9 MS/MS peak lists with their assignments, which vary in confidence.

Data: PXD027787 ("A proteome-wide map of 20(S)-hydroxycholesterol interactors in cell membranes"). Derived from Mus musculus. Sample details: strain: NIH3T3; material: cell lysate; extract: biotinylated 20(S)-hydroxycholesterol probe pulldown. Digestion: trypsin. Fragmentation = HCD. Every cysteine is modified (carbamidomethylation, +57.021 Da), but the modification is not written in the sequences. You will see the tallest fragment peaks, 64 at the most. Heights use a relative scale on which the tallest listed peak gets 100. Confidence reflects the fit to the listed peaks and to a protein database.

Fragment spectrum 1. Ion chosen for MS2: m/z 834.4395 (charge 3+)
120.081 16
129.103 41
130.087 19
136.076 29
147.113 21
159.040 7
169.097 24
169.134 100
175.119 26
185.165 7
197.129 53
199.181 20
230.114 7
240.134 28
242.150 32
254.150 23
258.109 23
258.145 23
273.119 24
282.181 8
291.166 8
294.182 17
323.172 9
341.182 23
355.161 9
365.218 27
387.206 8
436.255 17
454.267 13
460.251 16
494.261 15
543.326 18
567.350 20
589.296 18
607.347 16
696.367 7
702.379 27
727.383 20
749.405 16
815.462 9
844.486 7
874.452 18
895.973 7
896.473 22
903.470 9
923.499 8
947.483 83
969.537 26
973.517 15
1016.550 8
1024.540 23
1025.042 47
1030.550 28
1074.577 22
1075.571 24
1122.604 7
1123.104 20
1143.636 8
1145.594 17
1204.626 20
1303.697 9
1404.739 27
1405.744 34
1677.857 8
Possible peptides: {"(carb)-DVPVGSIICITVEKPQDIEAFK": "85%", "other": "15%"}
Marked peaks: 947.483 = y8 | 1025.042 = y18 2+ isotope | 129.103 = y1-H2O | 1405.744 = y12 isotope | 240.134 = int. GSI-H2O | 365.218 = y3 | 1404.739 = y12 | 1075.571 = y9 | 254.150 = int. PVG | 258.109 = b2 | 258.145 = int. GSI | 341.182 = int. PVGS | 1024.540 = y18 2+ | 147.113 = y1 | 1204.626 = y10 | 567.350 = int. PVGSII | 130.087 = y1-NH3 | 294.182 = y2 | 120.081 = F immonium | 607.347 = y5 | 494.261 = y4 | 454.267 = int. VEKP | 1303.697 = y11 | 355.161 = b3 | 387.206 = int. IIC | 1677.857 = y14 | 159.040 = b1 | 895.973 = y15 2+ | 1122.604 = y20 2+ | 230.114 = a2

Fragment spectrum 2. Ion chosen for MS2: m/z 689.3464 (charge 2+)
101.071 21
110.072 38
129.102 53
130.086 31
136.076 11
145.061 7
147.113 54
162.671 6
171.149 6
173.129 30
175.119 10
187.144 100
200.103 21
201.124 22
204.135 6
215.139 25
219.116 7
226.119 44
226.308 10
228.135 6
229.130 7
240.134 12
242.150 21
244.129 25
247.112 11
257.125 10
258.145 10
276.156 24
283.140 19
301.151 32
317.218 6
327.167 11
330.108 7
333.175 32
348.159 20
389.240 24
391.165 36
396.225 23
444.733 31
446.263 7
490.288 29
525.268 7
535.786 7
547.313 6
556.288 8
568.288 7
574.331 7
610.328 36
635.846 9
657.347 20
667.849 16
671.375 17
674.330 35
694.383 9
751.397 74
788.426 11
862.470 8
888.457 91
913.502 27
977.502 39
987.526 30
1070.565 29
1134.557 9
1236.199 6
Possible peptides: {"(carb)-TVM(ox)VHGFTLGEK": "90%"}
Marked peaks: 888.457 = y8 | 751.397 = y7 | 147.113 = y1 | 129.102 = y1-H2O | 226.119 = b2-H2O | 110.072 = H immonium | 391.165 = b3 | 333.175 = y3 | 444.733 = y8 2+ | 130.086 = y1-NH3 | 987.526 = y9 | 1070.565 = y10-CH4SO | 244.129 = b2 | 276.156 = y2 | 657.347 = p-CH4SO 2+ | 327.167 = b3-CH4SO | 258.145 = y2-H2O | 694.383 = y6 | 1134.557 = y10 | 446.263 = y4 | 145.061 = b1 | 547.313 = y5

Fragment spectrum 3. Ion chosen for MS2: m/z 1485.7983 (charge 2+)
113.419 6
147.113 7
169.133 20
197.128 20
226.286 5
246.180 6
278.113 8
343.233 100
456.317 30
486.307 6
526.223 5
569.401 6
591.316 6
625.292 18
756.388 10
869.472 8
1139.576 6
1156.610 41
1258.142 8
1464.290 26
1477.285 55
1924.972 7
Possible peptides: {"(carb)-AVDQSVLLMRPEAELSAATVYNLLPVK": "35%", "other": "65%"}
Marked peaks: 343.233 = y3 | 1477.285 = p-NH3 2+ | 1156.610 = b10 | 456.317 = y4 | 169.133 = int. PV-CO | 197.128 = int. PV | 625.292 = b6-H2O | 756.388 = b7 | 278.113 = int. YN | 1258.142 = b23 2+ | 869.472 = b8 | 147.113 = y1 | 1924.972 = b18 | 569.401 = y5 | 1139.576 = b10-NH3 | 246.180 = y2 | 526.223 = b5-H2O

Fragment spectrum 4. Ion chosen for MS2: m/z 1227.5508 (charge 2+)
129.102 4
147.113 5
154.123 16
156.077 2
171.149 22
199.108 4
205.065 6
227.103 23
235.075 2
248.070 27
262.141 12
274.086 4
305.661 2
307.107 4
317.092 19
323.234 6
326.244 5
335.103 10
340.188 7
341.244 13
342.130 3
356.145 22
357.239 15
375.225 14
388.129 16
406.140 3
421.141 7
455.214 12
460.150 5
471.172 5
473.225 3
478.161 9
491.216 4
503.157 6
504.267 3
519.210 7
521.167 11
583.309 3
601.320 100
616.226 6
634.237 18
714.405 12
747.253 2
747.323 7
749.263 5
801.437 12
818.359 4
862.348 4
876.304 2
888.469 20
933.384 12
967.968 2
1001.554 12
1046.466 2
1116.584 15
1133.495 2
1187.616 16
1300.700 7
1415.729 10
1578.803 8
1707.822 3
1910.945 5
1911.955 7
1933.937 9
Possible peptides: {"(carb)-GM(ox)SADPEEYDLADLSSLPEIDK": "80%", "other": "20%"}
Marked peaks: 601.320 = y5 | 248.070 = b2 | 227.103 = int. PE | 356.145 = int. PEE | 888.469 = y8 | 317.092 = b3-H2O | 634.237 = int. PEEYD | 1187.616 = y11 | 388.129 = b4-H2O | 1116.584 = y10 | 375.225 = y3 | 714.405 = y6 | 801.437 = y7 | 262.141 = y2 | 1001.554 = y9 | 455.214 = int. PEID | 521.167 = b5 | 335.103 = b3 | 1415.729 = y13 | 1933.937 = y17 | 1578.803 = y14 | 1300.700 = y12 | 747.323 = int. PEEYDL | 340.188 = int. LPE | 519.210 = int. PEEY | 421.141 = int. M(ox)SAD | 503.157 = b5-H2O | 147.113 = y1 | 471.172 = int. DPEE | 129.102 = y1-H2O | 199.108 = int. PE-CO | 307.107 = a3 | 583.309 = y5-H2O | 1707.822 = y15 | 406.140 = b4 | 342.130 = int. DPE | 504.267 = y4 | 235.075 = int. M(ox)S | 876.304 = b8

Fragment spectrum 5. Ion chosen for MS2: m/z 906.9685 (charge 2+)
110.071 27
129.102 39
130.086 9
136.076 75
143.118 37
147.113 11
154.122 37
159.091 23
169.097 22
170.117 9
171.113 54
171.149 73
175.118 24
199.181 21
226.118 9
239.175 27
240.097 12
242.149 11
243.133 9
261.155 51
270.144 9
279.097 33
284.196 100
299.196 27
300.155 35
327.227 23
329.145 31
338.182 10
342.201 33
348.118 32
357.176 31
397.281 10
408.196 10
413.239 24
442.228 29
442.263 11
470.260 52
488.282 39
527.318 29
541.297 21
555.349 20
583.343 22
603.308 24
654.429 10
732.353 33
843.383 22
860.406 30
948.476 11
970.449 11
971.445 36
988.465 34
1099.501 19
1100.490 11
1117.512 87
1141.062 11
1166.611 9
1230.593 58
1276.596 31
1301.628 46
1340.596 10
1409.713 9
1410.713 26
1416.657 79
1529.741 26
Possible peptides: {"GIILDALEQQEDNINK": "99%"}
Marked peaks: 284.196 = b3 | 1117.512 = y9 | 1416.657 = y12 | 1230.593 = y10 | 171.113 = b2 | 261.155 = y2 | 1301.628 = y11 | 488.282 = y4 | 129.102 = y1-H2O | 143.118 = a2 | 971.445 = y8-NH3 | 300.155 = int. LDA | 988.465 = y8 | 342.201 = int. ILD | 732.353 = y6 | 860.406 = y7 | 442.228 = int. ALEQ | 1529.741 = y13 | 413.239 = int. ILDA | 603.308 = y5 | 583.343 = b6 | 843.383 = y7-NH3 | 555.349 = a6 | 1099.501 = y9-H2O | 970.449 = y8-H2O | 1100.490 = y9-NH3 | 147.113 = y1 | 397.281 = b4 | 130.086 = y1-NH3 | 243.133 = int. LE

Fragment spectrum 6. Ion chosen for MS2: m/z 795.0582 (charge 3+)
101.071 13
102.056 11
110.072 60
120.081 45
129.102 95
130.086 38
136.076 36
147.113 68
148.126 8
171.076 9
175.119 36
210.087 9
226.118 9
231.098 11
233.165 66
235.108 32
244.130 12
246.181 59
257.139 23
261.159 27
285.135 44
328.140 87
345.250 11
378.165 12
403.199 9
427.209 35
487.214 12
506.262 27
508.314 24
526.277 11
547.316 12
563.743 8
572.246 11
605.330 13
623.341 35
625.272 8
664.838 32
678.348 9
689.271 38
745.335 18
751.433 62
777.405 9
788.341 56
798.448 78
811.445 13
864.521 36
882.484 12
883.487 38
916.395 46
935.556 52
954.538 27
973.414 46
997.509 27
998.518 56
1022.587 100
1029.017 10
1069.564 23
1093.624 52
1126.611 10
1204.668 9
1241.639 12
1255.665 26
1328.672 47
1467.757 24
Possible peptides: {"(carb)-FHVM(ox)DVQGSTEASAIKDYVVK": "85%", "other": "15%"}
Marked peaks: 1022.587 = y9 | 129.102 = y1-H2O | 328.140 = b2 | 147.113 = y1 | 751.433 = y6 | 110.072 = H immonium | 246.181 = y2 | 788.341 = b6 | 1093.624 = y10 | 935.556 = y8 | 916.395 = b7 | 973.414 = b8 | 120.081 = F immonium | 689.271 = b5 | 130.086 = y1-NH3 | 136.076 = Y immonium | 864.521 = y7 | 623.341 = y5 | 427.209 = b3 | 506.262 = int. KDYV | 508.314 = y4 | 1467.757 = y14 | 605.330 = y5-H2O | 101.071 = Q immonium | 487.214 = b8 2+ | 378.165 = int. DYV | 547.316 = y10 2+ | 244.130 = int. KD | 572.246 = b10-H2O 2+ | 102.056 = E immonium | 345.250 = y3 | 231.098 = int. TE | 1204.668 = y11-H2O | 625.272 = b5-CH4SO

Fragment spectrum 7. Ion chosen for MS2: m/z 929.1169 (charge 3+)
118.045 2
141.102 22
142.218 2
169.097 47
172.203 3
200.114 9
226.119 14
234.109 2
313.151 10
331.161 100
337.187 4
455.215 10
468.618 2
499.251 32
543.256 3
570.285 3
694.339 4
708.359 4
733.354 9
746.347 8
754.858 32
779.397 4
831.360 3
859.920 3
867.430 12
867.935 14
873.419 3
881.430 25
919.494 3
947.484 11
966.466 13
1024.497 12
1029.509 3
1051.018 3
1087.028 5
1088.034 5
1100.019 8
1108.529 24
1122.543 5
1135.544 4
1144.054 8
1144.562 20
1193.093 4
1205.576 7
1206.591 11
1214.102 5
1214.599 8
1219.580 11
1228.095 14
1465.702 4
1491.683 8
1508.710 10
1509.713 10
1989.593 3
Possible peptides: not identified

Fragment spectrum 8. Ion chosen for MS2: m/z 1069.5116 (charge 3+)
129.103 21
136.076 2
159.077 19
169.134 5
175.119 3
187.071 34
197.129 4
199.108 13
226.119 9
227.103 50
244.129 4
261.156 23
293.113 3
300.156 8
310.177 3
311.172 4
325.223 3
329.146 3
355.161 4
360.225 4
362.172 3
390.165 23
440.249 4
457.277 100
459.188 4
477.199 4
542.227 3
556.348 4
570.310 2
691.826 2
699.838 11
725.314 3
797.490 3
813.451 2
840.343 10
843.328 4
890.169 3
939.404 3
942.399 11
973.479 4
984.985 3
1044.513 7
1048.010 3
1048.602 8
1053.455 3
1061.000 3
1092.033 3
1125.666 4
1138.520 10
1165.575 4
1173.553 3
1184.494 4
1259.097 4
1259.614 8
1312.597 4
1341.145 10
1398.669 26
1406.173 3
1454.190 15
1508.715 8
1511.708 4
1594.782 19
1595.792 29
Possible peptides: {"DALPEYSTFDVN(deam)MKPVPQEACQEVPVNK": "85%", "other": "15%"}
Marked peaks: 457.277 = y4 | 227.103 = int. PE | 187.071 = b2 | 1595.792 = y14 isotope | 1398.669 = y12 | 261.156 = y2 | 390.165 = int. PEY | 129.103 = y1-H2O | 1594.782 = y14 | 159.077 = a2 | 1454.190 = y25 2+ | 199.108 = int. PE-CO | 699.838 = y12 2+ | 1341.145 = y23 2+ | 226.119 = int. PQ | 1259.614 = y22 2+ | 300.156 = b3 | 1044.513 = y9 | 169.134 = int. PV-CO | 556.348 = y5 | 355.161 = int. PQE | 311.172 = int. PVN | 477.199 = int. PEYS | 973.479 = y8 | 1165.575 = y20 2+ | 440.249 = y4-NH3 | 244.129 = y2-NH3 | 360.225 = y3 | 197.129 = int. PV | 984.985 = y17 2+ | 1173.553 = y10 | 362.172 = int. FDV | 1092.033 = y19 2+ | 329.146 = int. QEA | 325.223 = int. KPV | 725.314 = int. PEYSTF | 293.113 = int. EY | 813.451 = y7 | 136.076 = Y immonium

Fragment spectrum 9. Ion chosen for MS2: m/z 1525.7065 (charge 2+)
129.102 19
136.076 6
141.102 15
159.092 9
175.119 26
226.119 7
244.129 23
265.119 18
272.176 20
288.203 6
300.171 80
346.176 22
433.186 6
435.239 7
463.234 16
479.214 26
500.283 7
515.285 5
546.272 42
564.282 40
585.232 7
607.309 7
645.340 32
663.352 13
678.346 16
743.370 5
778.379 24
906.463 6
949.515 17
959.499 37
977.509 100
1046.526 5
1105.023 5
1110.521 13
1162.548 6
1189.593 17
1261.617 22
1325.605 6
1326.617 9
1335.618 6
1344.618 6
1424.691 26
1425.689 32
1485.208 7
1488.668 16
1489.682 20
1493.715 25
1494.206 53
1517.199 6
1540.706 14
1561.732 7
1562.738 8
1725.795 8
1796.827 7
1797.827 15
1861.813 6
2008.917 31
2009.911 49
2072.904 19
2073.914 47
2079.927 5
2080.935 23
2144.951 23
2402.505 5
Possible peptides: {"LWYTVDKAPDAWDYSQGFVNEEM(ox)IR via the M+1 peak": "80%", "LWYTVDKAPDAWDYSQ(deam)GFVNEEM(ox)IR": "15%"}
Marked peaks (top candidate): 977.509 = b8 | 300.171 = b2 | 2073.914 = y17 isotope | 546.272 = b4-H2O | 564.282 = b4 | 959.499 = b8-H2O | 645.340 = b5-H2O | 175.119 = y1 | 479.214 = int. YTVD | 778.379 = b6 | 2080.935 = y18-CH4SO isotope | 244.129 = int. DK | 1261.617 = y11-CH4SO | 1489.682 = y12 isotope | 272.176 = a2 | 2072.904 = y17 | 265.119 = int. YT | 1189.593 = b10 | 949.515 = a8 | 463.234 = b3 | 1488.668 = y12 | 1797.827 = y15-CH4SO isotope | 1110.521 = y9 | 663.352 = b5 | 159.092 = W immonium | 1326.617 = y11 isotope | 1725.795 = y14-CH4SO | 1562.738 = b13 isotope | 1561.732 = b13 | 1796.827 = y15-CH4SO | 435.239 = y3 | 500.283 = y4-CH4SO | 585.232 = int. PDAWD | 1325.605 = y11 | 136.076 = Y immonium | 288.203 = y2 | 743.370 = y6-CH4SO | 2079.927 = y18-CH4SO | 1046.526 = y9-CH4SO